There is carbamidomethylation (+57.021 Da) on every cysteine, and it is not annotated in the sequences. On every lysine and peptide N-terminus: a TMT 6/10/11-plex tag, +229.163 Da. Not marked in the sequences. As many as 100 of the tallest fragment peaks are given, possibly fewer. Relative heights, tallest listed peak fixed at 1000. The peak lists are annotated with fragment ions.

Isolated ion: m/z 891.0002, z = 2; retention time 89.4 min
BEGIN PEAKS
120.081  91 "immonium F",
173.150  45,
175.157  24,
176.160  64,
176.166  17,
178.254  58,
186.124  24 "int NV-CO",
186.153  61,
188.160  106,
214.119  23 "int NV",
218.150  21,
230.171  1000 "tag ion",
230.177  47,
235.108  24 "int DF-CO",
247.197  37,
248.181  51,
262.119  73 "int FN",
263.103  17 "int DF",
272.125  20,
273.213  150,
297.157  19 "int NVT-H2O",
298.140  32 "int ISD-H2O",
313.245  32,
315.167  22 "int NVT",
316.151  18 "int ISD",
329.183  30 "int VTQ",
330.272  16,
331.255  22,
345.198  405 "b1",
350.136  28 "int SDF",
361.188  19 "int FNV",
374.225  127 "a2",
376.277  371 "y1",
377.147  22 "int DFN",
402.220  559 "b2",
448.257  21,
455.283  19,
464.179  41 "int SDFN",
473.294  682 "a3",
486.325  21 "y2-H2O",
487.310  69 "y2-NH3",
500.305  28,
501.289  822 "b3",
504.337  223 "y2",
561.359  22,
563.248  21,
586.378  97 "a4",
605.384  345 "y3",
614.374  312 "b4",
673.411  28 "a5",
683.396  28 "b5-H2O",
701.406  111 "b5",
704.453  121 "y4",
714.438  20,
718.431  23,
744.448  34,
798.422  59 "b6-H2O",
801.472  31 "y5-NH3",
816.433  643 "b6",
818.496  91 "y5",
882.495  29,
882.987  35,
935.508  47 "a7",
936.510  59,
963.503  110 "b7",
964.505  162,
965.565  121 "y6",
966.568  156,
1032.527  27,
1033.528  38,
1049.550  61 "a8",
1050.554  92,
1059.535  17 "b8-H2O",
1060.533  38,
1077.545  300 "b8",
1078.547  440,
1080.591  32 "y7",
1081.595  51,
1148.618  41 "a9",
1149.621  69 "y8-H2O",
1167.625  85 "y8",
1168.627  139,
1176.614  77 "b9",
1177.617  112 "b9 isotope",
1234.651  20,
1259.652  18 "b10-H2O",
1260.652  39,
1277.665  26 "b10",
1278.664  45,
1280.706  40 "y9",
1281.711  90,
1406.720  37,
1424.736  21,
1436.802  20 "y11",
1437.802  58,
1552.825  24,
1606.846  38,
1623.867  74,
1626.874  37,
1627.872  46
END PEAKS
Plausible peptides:
#1 DGVISDFNVTQK 0.99
Modifications: only the fixed ones; Formula: C73[13C]8H131N17[15N]2O25; Precursor error: +4.8 ppm; Protein's organism: Desulfitobacterium hafniense; Precursor neutral mass: 1779.986 Da

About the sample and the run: Sample from Desulfitobacterium hafniense DCB-2. Sample conditions: strain: DCB-2; material: cells; extract: OFF-Gel peptide fraction; fraction: 01. The proteins were cleaved with trypsin. MS/MS on Orbitrap Fusion Lumos, fragmentation by HCD.